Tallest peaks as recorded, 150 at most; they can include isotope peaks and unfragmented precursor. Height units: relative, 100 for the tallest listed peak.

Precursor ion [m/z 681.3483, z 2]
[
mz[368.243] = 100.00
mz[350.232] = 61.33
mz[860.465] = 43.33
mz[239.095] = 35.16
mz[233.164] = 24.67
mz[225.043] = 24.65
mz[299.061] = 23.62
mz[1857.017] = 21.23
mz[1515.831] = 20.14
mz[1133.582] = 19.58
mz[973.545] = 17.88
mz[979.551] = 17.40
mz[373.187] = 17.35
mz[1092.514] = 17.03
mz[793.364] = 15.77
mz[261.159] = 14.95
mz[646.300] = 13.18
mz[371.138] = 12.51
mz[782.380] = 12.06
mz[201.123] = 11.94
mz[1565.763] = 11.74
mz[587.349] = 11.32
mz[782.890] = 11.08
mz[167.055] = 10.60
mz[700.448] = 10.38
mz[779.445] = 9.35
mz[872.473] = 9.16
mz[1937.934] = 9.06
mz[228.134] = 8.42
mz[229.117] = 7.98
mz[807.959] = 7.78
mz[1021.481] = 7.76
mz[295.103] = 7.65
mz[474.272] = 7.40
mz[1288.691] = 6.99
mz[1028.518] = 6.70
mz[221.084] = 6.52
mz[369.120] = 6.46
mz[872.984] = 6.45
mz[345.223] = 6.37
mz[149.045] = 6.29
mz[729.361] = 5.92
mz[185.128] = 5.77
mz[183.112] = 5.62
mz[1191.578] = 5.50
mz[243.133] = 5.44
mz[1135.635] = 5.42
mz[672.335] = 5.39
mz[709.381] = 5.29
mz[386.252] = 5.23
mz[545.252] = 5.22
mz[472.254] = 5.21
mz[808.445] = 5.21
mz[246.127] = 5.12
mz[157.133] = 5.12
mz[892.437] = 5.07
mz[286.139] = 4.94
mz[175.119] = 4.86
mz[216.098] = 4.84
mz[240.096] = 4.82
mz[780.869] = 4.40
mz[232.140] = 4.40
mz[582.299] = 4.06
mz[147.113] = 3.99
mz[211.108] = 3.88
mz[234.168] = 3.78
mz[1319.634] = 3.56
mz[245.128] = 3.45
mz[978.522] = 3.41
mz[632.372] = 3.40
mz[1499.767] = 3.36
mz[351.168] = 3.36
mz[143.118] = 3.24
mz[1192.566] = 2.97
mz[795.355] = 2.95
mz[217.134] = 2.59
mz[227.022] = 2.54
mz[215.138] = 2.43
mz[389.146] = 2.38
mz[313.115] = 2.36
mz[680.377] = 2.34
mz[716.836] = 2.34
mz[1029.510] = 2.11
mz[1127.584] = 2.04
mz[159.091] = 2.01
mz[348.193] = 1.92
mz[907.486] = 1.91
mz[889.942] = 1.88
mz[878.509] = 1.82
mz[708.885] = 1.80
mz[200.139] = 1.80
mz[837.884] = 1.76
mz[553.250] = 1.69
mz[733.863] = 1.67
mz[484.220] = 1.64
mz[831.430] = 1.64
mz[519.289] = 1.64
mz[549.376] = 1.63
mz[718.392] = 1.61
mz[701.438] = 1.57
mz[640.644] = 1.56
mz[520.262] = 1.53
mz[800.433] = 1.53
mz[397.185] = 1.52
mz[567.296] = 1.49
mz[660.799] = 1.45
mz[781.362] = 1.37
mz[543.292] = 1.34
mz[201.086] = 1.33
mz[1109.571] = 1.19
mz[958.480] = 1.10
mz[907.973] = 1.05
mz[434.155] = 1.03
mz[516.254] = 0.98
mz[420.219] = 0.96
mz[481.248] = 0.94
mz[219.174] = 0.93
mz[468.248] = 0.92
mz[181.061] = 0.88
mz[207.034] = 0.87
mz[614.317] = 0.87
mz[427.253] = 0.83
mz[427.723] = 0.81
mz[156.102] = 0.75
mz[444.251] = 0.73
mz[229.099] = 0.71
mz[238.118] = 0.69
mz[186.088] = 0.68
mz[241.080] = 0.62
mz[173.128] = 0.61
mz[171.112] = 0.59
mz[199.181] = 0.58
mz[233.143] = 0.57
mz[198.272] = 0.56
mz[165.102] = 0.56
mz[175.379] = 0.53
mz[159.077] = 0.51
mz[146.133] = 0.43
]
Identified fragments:
  175.119 y1
  232.140 y2
  345.223 y3
  474.272 y4
  587.349 y5
  860.465 y7
  973.545 y8
  1133.582 y9
  567.296 y9++
  229.117 b2
  389.146 b3
  211.108 b2-H2O
  371.138 b3-H2O
  484.220 b4-H2O
  201.123 a2
  672.335 prec-H2O++
  233.143 y2 isotope
Leading candidate: EVC(+57.02)LC(+57.02)LLELGR
Confidence in the match: 99%
Alternatives: none
Mods: carbamidomethylation on C3 and carbamidomethylation on C5 | Cleavages seen: 8 of 10 | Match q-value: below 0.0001

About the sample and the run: Sample species: Homo sapiens. Sample details: material: kidney glomeruli (laser-microdissected, FFPE biopsy); clinical group: membranous nephropathy. Protein digestion was performed with trypsin. The instrument was Q Exactive.